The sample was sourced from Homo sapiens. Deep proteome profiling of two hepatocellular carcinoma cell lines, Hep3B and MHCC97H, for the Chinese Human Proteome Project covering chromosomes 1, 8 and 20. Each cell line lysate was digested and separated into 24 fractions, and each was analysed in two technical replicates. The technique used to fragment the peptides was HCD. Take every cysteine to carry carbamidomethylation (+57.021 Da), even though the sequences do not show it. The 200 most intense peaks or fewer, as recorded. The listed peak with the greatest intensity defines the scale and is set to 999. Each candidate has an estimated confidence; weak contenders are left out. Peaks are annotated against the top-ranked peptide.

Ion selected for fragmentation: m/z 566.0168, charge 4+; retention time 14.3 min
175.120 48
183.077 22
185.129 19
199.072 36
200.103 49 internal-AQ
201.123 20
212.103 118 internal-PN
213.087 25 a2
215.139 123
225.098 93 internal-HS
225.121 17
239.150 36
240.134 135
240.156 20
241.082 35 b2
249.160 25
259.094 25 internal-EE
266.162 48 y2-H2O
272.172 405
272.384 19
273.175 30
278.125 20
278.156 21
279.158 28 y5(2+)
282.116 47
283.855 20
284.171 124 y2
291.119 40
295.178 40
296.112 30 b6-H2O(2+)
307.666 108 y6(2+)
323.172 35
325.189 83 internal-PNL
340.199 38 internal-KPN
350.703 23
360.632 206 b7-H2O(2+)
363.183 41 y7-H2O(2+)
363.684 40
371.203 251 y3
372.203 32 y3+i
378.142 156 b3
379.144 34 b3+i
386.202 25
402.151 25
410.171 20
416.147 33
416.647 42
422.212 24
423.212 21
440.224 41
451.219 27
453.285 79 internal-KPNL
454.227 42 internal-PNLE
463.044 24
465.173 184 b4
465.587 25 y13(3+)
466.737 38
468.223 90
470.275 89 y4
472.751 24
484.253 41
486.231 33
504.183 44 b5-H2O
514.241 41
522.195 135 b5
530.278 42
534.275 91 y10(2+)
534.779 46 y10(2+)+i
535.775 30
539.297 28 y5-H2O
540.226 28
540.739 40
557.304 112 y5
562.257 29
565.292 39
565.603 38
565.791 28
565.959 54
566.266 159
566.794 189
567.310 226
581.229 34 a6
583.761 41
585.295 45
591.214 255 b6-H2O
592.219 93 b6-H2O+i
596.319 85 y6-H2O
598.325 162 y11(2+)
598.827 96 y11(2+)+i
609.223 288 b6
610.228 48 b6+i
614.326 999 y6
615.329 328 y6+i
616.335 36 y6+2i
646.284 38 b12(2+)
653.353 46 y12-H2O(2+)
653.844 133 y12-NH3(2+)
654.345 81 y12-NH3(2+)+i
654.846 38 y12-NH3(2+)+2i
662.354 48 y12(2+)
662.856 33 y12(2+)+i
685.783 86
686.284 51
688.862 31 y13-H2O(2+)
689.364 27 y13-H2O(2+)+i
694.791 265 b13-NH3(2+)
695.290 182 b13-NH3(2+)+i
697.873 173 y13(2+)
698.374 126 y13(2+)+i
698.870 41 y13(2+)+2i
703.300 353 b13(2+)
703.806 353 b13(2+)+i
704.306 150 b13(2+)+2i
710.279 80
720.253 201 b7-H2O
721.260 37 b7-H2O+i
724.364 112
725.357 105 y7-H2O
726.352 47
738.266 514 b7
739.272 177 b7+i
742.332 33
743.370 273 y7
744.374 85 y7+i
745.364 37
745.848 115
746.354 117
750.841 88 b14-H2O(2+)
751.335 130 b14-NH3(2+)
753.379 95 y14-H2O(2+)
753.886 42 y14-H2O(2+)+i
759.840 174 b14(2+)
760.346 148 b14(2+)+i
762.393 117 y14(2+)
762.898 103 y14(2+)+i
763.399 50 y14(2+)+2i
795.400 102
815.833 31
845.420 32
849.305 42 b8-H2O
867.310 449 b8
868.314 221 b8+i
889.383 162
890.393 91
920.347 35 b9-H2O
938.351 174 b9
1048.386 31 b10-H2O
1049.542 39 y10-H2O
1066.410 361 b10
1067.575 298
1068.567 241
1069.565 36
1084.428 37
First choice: [-17.0265]-QEHSGSEEAQKPNLEGSVSHK [secure]
Mods: cyclisation to pyroglutamate on the N-terminus; Formula: C93H145N29O37; Calculated mass: 2260.0356 Da; Precursor mass error: +1.1 ppm; Protein: Peroxisome assembly protein 26 (PEX26, Q7Z412); Precursor neutral mass: 2260.038 Da; Residues the ladder does not order: Q1-E2, H20-K21